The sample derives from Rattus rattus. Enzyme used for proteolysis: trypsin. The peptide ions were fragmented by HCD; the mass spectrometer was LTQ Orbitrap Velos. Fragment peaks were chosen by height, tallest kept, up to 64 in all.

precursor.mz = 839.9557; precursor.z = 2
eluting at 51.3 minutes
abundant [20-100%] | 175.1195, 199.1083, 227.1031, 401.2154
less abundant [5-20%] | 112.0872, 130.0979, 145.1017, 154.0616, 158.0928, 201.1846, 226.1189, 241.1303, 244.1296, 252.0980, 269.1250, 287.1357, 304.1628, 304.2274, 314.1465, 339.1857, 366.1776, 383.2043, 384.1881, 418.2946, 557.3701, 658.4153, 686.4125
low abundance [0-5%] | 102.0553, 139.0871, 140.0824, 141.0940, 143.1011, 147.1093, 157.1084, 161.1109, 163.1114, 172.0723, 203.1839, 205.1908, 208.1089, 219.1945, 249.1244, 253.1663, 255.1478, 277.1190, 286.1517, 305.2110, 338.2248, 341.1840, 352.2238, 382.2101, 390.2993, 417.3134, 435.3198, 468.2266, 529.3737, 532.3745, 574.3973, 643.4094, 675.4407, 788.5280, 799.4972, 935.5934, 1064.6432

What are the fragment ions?
102.0553: imm(E), 112.0872: imm(R-NH3), 157.1084: y1-H2O, 158.0928: y1-NH3, 175.1195: y1, 199.1083: internal PE-CO, 227.1031: internal PE, 249.1244: internal FE-CO, 277.1190: internal FE, 286.1517: y2-H2O, 287.1357: y2-NH3, 304.1628: y2, 305.2110: cleaved tag, 383.2043: y3-H2O, 384.1881: y3-NH3, 390.2993: a1, 401.2154: y3, 418.2946: b1, 557.3701: b2-NH3, 574.3973: b2, 675.4407: a3, 686.4125: b3-NH3, 799.4972: b4-NH3

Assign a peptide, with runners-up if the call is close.
(itraq8)-LRELFEADPER
Assignment confidence: 0.99

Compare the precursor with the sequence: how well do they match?
We calculate m/z 839.9569, so the error is -1.5 ppm.

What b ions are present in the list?
b1 and b2.